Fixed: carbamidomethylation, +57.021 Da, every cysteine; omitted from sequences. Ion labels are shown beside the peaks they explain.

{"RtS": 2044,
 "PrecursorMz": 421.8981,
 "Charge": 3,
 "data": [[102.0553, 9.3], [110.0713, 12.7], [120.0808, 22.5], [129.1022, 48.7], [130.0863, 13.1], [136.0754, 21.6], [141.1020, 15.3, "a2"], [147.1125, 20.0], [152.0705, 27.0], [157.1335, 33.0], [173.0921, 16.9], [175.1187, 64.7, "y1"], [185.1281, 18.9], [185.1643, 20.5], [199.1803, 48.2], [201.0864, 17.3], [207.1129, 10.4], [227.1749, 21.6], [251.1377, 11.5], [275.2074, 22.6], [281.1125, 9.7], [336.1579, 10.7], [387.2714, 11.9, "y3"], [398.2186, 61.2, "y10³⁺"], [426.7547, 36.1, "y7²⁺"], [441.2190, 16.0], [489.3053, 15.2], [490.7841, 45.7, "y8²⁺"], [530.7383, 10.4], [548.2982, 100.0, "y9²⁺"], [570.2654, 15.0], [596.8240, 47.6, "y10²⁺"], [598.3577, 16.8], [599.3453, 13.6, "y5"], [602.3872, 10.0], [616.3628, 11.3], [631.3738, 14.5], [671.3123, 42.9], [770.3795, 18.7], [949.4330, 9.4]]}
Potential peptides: {"APDQPRPDIVR": "99%"}
PTMs: none
Elemental formula: C54H90N18O17
Mass error: -0.5 ppm
Cleavages seen: 7 of 10
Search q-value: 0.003
Order taken from the database: P5-R6, P7-D8, I9-V10

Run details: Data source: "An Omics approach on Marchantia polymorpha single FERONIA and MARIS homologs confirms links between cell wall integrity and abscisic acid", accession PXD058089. Biological source: Marchantia polymorpha. Sample conditions: run type: fraction series; material: thallus with rhizoids; pooled conditions: Tak-1, Tak-2, Mpfer-1, Mpmri-1; extract: strong cation exchange fractionation; fraction: SCX fraction 8. enzyme=trypsin. How were the spectra acquired? On Q Exactive Plus, using HCD.